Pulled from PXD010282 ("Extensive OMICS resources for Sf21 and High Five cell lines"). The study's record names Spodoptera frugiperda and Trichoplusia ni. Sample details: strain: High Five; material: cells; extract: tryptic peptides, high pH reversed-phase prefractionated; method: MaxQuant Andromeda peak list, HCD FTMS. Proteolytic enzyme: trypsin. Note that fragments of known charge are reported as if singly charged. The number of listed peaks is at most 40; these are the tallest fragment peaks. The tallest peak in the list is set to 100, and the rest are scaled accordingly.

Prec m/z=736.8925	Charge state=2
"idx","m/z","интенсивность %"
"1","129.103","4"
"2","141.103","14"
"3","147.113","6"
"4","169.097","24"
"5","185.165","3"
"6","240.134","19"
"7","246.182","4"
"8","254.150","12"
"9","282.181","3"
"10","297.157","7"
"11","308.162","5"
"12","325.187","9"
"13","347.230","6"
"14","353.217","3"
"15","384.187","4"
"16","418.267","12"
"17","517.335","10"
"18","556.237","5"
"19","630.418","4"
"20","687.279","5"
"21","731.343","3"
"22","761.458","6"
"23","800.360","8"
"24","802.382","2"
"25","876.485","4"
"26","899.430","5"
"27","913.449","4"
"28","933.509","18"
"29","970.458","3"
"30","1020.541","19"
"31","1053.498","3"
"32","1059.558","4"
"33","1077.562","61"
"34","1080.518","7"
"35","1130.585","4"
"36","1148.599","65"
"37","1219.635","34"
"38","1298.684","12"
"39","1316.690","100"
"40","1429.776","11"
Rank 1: (+43.01)-LPAAGSGDMIVATVK
Match probability: 80%
Observed mass: 1471.770 Da
Peaks accounted for: 147.11 is y1 +K; 246.18 is y2 +V; 347.23 is y3 +T; 418.27 is y4 +A; 517.34 is y5 +V; 630.42 is y6 +I; 761.46 is y7 +M; 876.49 is y8 +D; 933.51 is y9 +G; 1020.54 is y10 +S; 1077.56 is y11 +G; 1148.60 is y12 +A; 1219.64 is y13 +A; 1316.69 is y14 +P; 254.15 is b2 +(+43.01)-LP; 325.19 is b3 +A; 1059.56 is y11-H2O; 1130.59 is y12-H2O; 1298.68 is y14-H2O; 129.10 is a1; 141.10 is PA-CO internal; 169.10 is PA internal; 240.13 is PAA internal; 297.16 is PAAG internal; 384.19 is PAAGS internal